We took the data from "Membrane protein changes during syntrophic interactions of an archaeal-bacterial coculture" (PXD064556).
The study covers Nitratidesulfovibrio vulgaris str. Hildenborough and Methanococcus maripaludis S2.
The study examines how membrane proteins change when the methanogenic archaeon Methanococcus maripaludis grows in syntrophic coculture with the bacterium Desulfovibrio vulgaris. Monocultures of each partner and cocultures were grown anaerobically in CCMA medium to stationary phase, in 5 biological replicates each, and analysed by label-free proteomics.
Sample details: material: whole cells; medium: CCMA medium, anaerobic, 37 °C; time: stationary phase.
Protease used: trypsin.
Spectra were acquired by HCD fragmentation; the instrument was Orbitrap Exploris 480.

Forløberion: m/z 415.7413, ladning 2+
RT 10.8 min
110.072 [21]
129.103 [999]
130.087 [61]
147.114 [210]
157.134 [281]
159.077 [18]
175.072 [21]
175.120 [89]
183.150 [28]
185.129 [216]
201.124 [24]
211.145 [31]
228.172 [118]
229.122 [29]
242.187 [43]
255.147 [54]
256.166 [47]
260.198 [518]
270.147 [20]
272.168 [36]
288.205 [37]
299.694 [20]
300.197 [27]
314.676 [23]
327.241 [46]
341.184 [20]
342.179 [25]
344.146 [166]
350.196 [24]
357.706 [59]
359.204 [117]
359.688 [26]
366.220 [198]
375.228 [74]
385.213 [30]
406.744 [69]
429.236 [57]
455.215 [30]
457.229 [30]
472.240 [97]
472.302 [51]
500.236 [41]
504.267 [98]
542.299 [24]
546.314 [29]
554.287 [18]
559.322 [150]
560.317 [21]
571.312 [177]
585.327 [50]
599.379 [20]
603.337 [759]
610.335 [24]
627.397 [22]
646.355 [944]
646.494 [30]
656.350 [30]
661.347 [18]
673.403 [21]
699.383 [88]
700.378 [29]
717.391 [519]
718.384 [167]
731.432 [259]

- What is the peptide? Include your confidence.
  IASSISPR
Confidence: secure

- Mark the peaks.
  - 157.134: a2
- 175.120: y1
- 185.129: b2
- 255.147: y2-NH3
- 314.676: y6-H2O++
- 341.184: b4-H2O
- 342.179: y3-NH3
- 350.196: y7-H2O++
- 359.204: y3
- 385.213: internal SISP
- 542.299: y5-NH3
- 559.322: y5
- 646.355: y6
- 699.383: y7-H2O
- 717.391: y7